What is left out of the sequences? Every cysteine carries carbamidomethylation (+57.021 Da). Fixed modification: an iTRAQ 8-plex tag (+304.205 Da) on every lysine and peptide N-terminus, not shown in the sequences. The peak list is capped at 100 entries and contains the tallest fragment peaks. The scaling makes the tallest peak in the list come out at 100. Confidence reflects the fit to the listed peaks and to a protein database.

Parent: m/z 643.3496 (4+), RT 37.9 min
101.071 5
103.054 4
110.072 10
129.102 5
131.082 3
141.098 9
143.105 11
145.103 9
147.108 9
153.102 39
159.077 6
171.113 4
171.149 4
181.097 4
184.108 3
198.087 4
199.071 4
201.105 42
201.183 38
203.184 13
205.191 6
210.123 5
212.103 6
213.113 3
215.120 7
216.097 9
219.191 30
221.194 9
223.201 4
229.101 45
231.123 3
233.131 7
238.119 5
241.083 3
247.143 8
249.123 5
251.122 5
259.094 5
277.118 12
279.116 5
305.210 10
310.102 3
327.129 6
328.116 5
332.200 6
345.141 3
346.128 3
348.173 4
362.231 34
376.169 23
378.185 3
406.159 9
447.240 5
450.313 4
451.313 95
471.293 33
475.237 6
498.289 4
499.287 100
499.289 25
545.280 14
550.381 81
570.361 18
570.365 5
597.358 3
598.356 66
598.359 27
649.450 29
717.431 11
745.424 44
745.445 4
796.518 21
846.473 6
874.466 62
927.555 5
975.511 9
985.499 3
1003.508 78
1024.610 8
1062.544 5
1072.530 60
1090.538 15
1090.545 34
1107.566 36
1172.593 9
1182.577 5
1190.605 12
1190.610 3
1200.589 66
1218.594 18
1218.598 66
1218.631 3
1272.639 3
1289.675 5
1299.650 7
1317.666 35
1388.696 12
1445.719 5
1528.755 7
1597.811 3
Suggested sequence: GHVFEESQVAGTPMFVVK
Estimated confidence: confident
Competing matches: nothing close
Mods: only the fixed ones
Chemical formula: C103[13C]14H184N28[15N]2O32S
Mass error: -5.1 ppm
Source protein: Elongation factor 2 (Eef2, P58252)
Organism: Mus musculus
Observed mass: 2569.369 Da
Matched peaks: y1 (451.31) | y2 (550.38) | b6 (1003.51) | b8 (1218.60) | b8-18 (1200.59) | b5 (874.47) | b7-18 (1072.53) | int. PM (229.10) | b4 (745.42) | int. PM-28 (201.11) | b9 (1317.67) | b7 (1090.55) | b1 (362.23) | a2 (471.29) | y3 (649.45) | b3 (598.36) | b2 (499.29) | int. PMF (376.17) | y4 (796.52) | a8 (1190.61) | b10 (1388.70) | int. FE (277.12) | a4 (717.43) | immonium H (110.07) | tag ion (305.21) | int. SQ (216.10) | a6 (975.51) | int. FEE (406.16) | int. VF (247.14) | y6 (1024.61) | b9-18 (1299.65) | b12-18 (1528.76) | int. PMFV (475.24) | a5 (846.47) | int. GT (159.08) | a3 (570.37) | y5 (927.56) | int. FE-28 (249.12) | a7 (1062.54) | b11 (1445.72) | immonium Q (101.07) | a9 (1289.68) | int. MF (279.12) | int. VA (171.11) | int. SQ-18 (198.09) | b6-18 (985.50) | int. GT-28 (131.08)

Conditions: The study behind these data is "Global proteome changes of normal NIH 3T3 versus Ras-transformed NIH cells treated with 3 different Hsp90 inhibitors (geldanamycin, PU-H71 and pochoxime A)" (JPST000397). Sample source (organism): Mus musculus. Digestion protease: trypsin. Instrument = TripleTOF 5600.